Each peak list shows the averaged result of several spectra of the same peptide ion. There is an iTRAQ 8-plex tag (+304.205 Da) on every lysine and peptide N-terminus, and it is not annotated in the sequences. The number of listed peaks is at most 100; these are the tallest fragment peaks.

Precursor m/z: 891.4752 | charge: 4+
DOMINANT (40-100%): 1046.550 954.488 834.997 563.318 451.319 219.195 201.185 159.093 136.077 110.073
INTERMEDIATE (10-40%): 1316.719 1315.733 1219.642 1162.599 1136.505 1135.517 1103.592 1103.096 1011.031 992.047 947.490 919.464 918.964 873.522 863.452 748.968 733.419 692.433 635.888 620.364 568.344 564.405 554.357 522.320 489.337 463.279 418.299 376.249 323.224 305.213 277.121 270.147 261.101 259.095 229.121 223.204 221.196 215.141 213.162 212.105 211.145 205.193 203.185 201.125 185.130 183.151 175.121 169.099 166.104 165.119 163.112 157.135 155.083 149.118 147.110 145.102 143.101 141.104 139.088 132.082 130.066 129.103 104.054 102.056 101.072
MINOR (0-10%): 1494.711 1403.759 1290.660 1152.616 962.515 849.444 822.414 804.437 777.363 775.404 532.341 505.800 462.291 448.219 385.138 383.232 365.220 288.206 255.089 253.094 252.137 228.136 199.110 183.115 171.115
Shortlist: {"KADALYILGDLFEAWIGDDDPNPLHR": "fairly confident, 90%"}
Mods: only the fixed ones
Theoretical neutral mass: 3561.8717 Da
Explained intensity: 25%
Backbone bonds with an ion: 10 of 25
Protein match: UDP-2,3-diacylglucosamine hydrolase (lpxH, P43341)
Location: 32-57
Taxon: Escherichia coli
Order not shown by the fragments: K1-D3, A4-L5, G9-D10, L11-I16, G17-D20, P21-N22, P23-H25
Labelled peaks: y1 175.121, y4 522.320, y6 733.419, y10 1135.517, b3++ 462.291, b5++ 554.357, b6++ 635.888, b7++ 692.433, b8++ 748.968, b10++ 834.997, immonium E 102.056, immonium H 110.073, immonium Y 136.077, immonium W 159.093, intact tag 305.213, y10 isotope 1136.505

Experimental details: The sample derives from Escherichia coli. Dissociation method: HCD.